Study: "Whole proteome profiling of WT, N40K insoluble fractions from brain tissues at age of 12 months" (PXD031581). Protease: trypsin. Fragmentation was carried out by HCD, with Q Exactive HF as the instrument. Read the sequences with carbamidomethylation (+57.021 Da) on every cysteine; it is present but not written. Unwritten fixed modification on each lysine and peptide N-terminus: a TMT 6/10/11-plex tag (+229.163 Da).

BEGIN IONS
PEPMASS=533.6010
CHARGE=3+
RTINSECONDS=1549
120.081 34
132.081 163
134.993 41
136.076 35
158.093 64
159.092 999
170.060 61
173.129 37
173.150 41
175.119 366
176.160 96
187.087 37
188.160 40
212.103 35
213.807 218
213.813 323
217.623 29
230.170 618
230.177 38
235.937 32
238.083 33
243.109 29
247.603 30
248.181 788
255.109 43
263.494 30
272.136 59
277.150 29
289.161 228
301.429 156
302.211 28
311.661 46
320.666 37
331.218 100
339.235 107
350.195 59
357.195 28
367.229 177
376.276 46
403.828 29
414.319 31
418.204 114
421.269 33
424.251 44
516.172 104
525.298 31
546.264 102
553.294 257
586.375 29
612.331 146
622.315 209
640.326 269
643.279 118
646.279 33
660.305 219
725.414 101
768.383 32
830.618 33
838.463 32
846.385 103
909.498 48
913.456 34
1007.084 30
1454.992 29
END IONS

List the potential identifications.
HGESLWNQENR
How sure: firm

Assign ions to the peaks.
158.093  y(1)-17
159.092  immonium W
175.119  y(1)
230.170  tag ion
243.109  int(NQ)
272.136  y(2)-17
277.150  b(3)^2
289.161  y(2)
311.661  b(4)-18^2
320.666  b(4)^2
339.235  a(1)
367.229  b(1)
418.204  y(3)
424.251  b(2)
525.298  a(3)
546.264  y(4)
553.294  b(3)
612.331  a(4)
622.315  b(4)-18
640.326  b(4)
643.279  y(5)-17
660.305  y(5)
846.385  y(6)